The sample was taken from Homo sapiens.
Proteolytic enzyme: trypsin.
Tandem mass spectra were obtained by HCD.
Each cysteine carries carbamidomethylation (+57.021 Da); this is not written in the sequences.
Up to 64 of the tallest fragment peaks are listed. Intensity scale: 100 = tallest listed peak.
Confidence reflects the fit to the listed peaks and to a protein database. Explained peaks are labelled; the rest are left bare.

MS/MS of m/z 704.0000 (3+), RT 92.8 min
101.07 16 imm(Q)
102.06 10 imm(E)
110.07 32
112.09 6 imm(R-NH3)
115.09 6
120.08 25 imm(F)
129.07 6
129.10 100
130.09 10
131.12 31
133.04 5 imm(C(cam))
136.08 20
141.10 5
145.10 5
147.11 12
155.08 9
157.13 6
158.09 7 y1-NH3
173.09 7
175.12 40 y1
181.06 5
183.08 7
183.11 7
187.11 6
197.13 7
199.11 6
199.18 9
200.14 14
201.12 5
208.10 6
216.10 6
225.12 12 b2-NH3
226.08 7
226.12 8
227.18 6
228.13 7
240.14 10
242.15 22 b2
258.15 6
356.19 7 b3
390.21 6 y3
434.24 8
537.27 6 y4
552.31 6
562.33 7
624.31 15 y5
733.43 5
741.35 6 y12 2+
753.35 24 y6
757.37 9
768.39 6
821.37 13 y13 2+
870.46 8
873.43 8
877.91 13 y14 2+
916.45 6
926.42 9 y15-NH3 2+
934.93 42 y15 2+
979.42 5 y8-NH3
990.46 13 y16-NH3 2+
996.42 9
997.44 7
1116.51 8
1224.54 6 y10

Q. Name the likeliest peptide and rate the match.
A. LQNLCTRLDQDESFSQR (90%)

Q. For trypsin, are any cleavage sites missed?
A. Yes: after R7 (1 in all).

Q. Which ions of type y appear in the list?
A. y1, y3, y4, y5, y6, y10, y12, y13, y14 and y15.

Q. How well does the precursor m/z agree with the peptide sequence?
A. -6.0 ppm, based on a calculated m/z of 704.0042.

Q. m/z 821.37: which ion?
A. The signal at m/z 821.37 corresponds to y13 2+, namely the last 13 residues (CTRLDQDESFSQR), charge 2+.